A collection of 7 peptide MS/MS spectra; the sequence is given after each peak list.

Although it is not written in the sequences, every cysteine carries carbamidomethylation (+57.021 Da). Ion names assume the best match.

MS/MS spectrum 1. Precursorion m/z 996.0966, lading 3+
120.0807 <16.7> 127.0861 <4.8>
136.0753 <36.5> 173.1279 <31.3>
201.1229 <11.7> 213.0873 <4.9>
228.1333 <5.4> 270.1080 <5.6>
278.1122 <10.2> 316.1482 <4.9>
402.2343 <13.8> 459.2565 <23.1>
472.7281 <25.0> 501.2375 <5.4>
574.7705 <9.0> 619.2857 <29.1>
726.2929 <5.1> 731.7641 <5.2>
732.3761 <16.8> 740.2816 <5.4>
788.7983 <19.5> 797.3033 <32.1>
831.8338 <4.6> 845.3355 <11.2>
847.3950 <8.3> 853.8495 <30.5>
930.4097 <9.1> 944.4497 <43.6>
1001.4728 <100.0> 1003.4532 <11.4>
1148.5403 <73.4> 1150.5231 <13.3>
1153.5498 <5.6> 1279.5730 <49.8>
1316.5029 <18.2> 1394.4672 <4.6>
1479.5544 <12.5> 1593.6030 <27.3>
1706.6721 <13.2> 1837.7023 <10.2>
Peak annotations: 402.2343 y4, 459.2565 y5, 619.2857 y6, 732.3761 y7, 847.3950 y8, 944.4497 y9, 472.7281 y9^2, 1001.4728 y10, 501.2375 y10^2, 1148.5403 y11, 574.7705 y11^2, 1279.5730 y12, 201.1229 b2, 316.1482 b3, 1316.5029 b12, 1479.5544 b13, 740.2816 b13^2, 1593.6030 b14, 797.3033 b14^2, 1706.6721 b15, 853.8495 b15^2, 1837.7023 b16, 731.7641 b13-NH3^2, 788.7983 b14-NH3^2, 845.3355 b15-NH3^2, 173.1279 a2, 213.0873 internal PD, 228.1333 internal NI, 270.1080 internal GPD, 278.1122 internal YN, 120.0807 immonium F, 136.0753 immonium Y
Peptide call: SLDQTDMHGDSEYNIMFGPDICGPGTK via the M+1 peak (0.90)
Formula: C125H189N33O46S3
Calculated mass: 2984.2627 Da
Intensity explained: 92%

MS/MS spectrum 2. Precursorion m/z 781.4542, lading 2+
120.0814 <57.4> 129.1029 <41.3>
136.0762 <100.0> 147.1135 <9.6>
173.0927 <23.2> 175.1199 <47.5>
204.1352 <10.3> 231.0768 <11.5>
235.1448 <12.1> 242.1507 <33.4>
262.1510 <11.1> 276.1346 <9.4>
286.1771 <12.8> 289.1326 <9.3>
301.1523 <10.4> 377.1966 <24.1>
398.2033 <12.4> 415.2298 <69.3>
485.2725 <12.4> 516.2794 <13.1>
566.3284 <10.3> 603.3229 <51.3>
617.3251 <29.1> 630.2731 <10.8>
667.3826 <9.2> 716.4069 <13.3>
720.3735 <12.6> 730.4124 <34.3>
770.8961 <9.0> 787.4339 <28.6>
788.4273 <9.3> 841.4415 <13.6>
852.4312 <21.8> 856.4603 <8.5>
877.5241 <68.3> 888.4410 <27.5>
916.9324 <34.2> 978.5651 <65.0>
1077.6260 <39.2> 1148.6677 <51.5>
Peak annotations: 147.1135 y1, 566.3284 y5, 667.3826 y6, 877.5241 y8, 978.5651 y9, 1077.6260 y10, 1148.6677 y11, 173.0927 b2, 286.1771 b3, 485.2725 b5, 129.1029 y1-H2O, 120.0814 immonium F
Peptide call: TALQAVTPITSFGKK (0.99)
Formula: C71H120N18O21
Calculated mass: 1560.8875 Da
Intensity explained: 37%

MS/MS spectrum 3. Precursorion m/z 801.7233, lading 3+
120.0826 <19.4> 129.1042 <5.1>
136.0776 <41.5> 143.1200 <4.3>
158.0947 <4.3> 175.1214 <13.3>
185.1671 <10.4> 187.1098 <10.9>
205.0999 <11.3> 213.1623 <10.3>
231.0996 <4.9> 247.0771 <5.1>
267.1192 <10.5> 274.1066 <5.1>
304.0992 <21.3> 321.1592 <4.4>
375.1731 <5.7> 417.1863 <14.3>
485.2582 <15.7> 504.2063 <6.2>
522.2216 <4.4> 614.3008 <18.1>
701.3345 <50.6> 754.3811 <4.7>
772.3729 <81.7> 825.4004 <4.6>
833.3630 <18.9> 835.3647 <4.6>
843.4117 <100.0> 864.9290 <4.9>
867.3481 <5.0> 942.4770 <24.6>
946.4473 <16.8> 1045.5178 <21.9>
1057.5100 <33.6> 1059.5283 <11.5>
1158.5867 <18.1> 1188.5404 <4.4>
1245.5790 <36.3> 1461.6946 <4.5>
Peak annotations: 175.1214 y1, 485.2582 y3, 614.3008 y4, 701.3345 y5, 772.3729 y6, 843.4117 y7, 942.4770 y8, 1057.5100 y9, 158.0947 y1-NH3, 321.1592 y2-NH3, 825.4004 y7-H2O, 185.1671 internal VI-CO, 213.1623 internal VI, 120.0826 immonium F, 136.0776 immonium Y
Peptide call: QAAGYPDKVVIGM[+15.9949]DVAASEFYR (0.90)
Formula: C107H163N27O34S
Calculated mass: 2402.1576 Da
Intensity explained: 62%

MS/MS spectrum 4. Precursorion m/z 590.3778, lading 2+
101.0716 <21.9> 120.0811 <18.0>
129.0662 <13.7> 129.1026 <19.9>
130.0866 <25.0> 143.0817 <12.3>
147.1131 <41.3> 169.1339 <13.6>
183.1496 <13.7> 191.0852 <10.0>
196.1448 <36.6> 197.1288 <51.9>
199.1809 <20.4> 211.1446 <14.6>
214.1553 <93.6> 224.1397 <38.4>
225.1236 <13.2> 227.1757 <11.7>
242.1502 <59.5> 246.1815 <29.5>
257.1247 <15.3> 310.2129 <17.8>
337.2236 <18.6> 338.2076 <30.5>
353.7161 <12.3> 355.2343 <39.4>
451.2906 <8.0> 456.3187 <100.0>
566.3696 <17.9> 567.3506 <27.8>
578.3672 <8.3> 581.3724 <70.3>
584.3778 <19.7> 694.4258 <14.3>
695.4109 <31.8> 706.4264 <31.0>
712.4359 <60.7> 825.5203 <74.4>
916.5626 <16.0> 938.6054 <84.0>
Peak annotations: 147.1131 y1, 246.1815 y2, 456.3187 y4, 584.3778 y5, 712.4359 y6, 825.5203 y7, 938.6054 y8, 242.1502 b2, 355.2343 b3, 129.1026 y1-H2O, 130.0866 y1-NH3, 567.3506 y5-NH3, 695.4109 y6-NH3, 224.1397 b2-H2O, 225.1236 b2-NH3, 337.2236 b3-H2O, 338.2076 b3-NH3, 451.2906 b4-NH3, 578.3672 b5-H2O, 706.4264 b6-H2O, 916.5626 b8-H2O, 101.0716 a1, 214.1553 a2, 581.3724 p-H2O^2, 183.1496 internal PL-CO, 199.1809 internal LL-CO, 211.1446 internal PL, 227.1757 internal LL, 257.1247 internal QQ, 310.2129 internal PLV
Peptide call: QLLLQQPLVK (0.99)
Formula: C55H98N14O14
Calculated mass: 1178.7387 Da
Intensity explained: 84%

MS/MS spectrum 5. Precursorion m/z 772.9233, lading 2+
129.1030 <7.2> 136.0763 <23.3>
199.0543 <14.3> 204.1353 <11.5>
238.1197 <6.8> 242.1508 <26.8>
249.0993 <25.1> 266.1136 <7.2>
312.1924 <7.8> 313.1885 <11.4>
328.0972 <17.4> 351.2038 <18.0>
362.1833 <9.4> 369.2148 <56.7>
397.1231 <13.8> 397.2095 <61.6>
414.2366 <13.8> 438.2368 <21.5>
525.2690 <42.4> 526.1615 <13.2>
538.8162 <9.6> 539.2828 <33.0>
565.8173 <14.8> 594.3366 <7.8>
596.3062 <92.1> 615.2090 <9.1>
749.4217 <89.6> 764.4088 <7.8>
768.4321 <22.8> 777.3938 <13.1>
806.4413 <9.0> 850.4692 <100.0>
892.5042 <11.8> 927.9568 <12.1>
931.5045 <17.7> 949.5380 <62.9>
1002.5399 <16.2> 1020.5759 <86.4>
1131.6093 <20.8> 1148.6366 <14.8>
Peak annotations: 204.1353 y2, 351.2038 y3, 438.2368 y4, 539.2828 y5, 749.4217 y7, 850.4692 y8, 949.5380 y9, 1020.5759 y10, 1148.6366 y11, 397.2095 b4, 525.2690 b5, 596.3062 b6, 129.1030 y1-H2O, 1131.6093 y11-NH3, 565.8173 y11-H2O^2, 266.1136 b3-H2O, 369.2148 a4, 764.4088 p-NH3^2, 242.1508 internal LQ, 312.1924 internal TPI, 313.1885 internal ALQ, 414.2366 internal TALQ
Peptide call: [-17.0265]-QTALQAVTPITSFGK (0.99)
Formula: C70H113N17O22
Calculated mass: 1543.8246 Da
Intensity explained: 76%

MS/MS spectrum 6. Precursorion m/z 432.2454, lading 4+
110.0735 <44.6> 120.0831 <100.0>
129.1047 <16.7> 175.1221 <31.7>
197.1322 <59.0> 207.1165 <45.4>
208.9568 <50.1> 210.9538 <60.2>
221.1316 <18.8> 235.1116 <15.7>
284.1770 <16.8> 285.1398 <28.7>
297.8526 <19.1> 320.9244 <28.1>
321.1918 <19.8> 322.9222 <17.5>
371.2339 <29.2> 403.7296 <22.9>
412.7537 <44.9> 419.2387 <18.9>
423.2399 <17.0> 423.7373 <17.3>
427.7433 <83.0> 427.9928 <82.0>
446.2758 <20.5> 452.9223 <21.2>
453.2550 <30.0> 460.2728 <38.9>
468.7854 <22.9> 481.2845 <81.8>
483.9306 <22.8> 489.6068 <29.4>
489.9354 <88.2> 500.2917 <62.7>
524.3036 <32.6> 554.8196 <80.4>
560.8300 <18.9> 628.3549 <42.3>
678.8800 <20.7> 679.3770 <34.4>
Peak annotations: 446.2758 y4, 412.7537 y7^2, 481.2845 y8^2, 321.1918 y8^3, 554.8196 y9^2, 628.3549 y10^2, 419.2387 y10^3, 678.8800 y11^2, 452.9223 y11^3, 679.3770 y6-NH3, 427.7433 p-H2O^4, 427.9928 p-NH3^4, 110.0735 immonium H, 120.0831 immonium F, 453.2550 y11^3 M+1
Peptide call: QIQTFFHKHLNGKK (0.90)
Formula: C80H124N24O19
Calculated mass: 1724.9475 Da
Intensity explained: 47%

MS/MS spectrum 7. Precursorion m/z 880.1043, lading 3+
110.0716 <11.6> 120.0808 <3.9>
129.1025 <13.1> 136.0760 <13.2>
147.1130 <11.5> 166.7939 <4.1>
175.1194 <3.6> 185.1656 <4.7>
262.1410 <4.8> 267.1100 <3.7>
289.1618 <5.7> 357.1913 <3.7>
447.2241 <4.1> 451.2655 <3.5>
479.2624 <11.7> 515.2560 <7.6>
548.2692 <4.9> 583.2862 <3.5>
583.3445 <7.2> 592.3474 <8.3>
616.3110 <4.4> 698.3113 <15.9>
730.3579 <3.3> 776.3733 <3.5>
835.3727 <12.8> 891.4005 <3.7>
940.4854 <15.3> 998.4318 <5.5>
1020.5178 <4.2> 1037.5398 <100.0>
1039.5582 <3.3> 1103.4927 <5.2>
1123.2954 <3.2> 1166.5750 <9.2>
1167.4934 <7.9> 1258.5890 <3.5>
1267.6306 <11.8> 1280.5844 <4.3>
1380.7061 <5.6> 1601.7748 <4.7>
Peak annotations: 175.1194 y1, 289.1618 y2, 515.2560 y4, 616.3110 y5, 730.3579 y6, 940.4854 y8, 1037.5398 y9, 1166.5750 y10, 1267.6306 y11, 1380.7061 y12, 357.1913 b3, 583.2862 b5, 698.3113 b6, 835.3727 b7, 998.4318 b8, 1258.5890 b10, 1601.7748 b13, 1020.5178 y9-NH3, 110.0716 immonium H, 120.0808 immonium F, 136.0760 immonium Y
Peptide call: RAEPEDHYFLLTEPPLNTPENR (0.99)
Formula: C117H176N32O38
Calculated mass: 2637.2823 Da
Intensity explained: 69%

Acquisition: Taxon: Homo sapiens. For these spectra the fragmentation method was HCD.